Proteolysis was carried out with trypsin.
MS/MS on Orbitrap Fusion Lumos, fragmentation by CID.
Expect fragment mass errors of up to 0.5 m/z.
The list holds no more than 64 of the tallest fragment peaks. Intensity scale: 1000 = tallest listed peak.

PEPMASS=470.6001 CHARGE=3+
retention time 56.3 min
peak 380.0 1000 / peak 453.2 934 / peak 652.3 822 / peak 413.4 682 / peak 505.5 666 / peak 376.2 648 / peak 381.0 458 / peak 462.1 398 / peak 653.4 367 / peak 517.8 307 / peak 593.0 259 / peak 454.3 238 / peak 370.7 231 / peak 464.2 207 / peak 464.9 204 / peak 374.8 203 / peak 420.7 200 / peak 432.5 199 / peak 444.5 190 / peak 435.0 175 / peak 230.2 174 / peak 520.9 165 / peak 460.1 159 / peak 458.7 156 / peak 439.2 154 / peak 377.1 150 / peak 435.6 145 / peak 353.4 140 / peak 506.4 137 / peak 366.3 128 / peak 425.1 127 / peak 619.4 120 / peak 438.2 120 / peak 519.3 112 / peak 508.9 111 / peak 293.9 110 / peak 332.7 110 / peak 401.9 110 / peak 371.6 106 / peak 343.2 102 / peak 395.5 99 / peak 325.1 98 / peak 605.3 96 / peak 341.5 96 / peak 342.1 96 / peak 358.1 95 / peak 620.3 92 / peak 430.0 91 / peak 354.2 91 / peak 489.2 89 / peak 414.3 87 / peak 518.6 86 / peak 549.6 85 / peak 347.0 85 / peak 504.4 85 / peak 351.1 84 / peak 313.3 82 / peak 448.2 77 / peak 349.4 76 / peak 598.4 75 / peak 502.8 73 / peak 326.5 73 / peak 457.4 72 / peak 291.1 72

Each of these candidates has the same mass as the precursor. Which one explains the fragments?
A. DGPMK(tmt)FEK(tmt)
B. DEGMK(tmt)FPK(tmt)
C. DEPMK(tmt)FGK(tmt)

Option A: DGPMK(tmt)FEK(tmt).

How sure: 85%
Peak assignments: y3++ at 326.5, y1 at 376.2, y1 isotope at 377.1, b5++ at 380.0, y6+++ at 413.4, b6++ at 453.2, y4++ or y2 at 505.5, b7++ at 517.8, y6++ at 619.4, y3 at 652.3, y3 isotope at 653.4